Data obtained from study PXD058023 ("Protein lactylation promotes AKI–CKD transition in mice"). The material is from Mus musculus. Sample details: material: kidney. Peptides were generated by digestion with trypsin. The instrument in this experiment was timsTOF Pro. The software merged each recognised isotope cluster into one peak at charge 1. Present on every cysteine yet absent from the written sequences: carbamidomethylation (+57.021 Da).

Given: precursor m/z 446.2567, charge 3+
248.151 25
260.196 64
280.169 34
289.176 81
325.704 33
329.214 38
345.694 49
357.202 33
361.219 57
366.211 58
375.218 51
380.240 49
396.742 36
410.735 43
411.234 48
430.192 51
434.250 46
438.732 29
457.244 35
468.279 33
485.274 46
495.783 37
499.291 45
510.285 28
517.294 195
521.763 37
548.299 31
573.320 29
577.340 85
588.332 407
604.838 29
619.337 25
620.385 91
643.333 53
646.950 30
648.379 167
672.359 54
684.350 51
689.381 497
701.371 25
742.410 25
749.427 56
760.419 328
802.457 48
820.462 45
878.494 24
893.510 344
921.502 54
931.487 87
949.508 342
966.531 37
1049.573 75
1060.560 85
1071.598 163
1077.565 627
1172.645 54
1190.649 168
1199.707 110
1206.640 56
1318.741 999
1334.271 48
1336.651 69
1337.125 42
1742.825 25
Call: HKPK[hydroxyisobutyryl]ATAEQLK, very likely, 85%
Modifications: hydroxyisobutyrylation on K4; Monoisotopic mass: 1335.7510 Da; Error: -2.1 ppm; Cleavages seen: 9 of 10; Source protein: Albumin (Alb, P07724); Protein positions: 559-569; Protein's organism: Mus musculus; Residues whose order the peaks leave open: P3-K4
Fragment ions:
- y2, 260.196
- y4, 517.294
- y5, 588.332
- y6, 689.381
- y7, 760.419
- y9, 1071.598
- y10, 1199.707
- b4, 577.340
- b4^2, 289.176
- b5, 648.379
- b6, 749.427
- b6^2, 375.218
- b7, 820.462
- b7^2, 410.735
- b8, 949.508
- b9, 1077.565
- b10, 1190.649
- y4-H2O, 499.291
- y6-NH3, 672.359
- y7-H2O, 742.410
- b2-H2O, 248.151
- b4-H2O^2, 280.169
- b6-H2O^2, 366.211
- b7-H2O, 802.457
- b8-H2O, 931.487
- b10-H2O, 1172.645
- a5, 620.385
- a9, 1049.573
- internal TAEQ, 430.192
- internal PK[hydroxyisobutyryl]ATAE, 684.350